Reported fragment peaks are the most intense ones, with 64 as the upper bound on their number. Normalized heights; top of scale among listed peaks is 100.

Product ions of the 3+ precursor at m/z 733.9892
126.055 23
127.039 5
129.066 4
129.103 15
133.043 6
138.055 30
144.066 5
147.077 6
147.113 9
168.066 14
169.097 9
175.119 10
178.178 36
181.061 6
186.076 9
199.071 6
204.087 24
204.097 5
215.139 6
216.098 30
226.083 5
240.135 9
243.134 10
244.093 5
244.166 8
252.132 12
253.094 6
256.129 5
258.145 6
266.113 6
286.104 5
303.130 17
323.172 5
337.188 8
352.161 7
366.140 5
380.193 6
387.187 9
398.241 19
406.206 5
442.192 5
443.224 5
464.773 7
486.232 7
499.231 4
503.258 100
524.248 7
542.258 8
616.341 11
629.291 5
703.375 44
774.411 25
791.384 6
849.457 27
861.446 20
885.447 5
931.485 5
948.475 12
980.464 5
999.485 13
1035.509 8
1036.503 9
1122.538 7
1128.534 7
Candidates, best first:
- SQSPAASDC[+57.0215]SSSSSSASLPSSGR (0.99)
Mods: carbamidomethylation on C9; Formula: C83H138N28O40S; Precursor error: +5.1 ppm; Matched intensity: 50%; Bond coverage: 14 of 22; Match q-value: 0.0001
Annotation: 133.043 is imm(C(cam)) | 169.097 is int(PA) | 175.119 is y1 | 199.071 is b2-NH3 | 216.098 is b2 | 240.135 is int(PAA) | 252.132 is y5++ | 256.129 is int(SPA) | 286.104 is b3-NH3 | 303.130 is b3 | 406.206 is y4 | 442.192 is int(PAASD) | 486.232 is y5-NH3 | 503.258 is y5 | 524.248 is b6-H2O | 542.258 is b6 | 616.341 is y6 | 629.291 is b7 | 703.375 is y7 | 774.411 is y8 | 861.446 is y9 | 948.475 is y10 | 1035.509 is y11 | 1036.503 is y11 isotope | 1122.538 is y12

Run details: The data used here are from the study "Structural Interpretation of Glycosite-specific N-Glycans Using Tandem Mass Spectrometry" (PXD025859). Experimental condition: organism: Mus musculus; material: brain; treatment: hexosaminidase. The peptides come from proteins digested with trypsin. Instrument used: Orbitrap Fusion Lumos. Fragmentation used: HCD.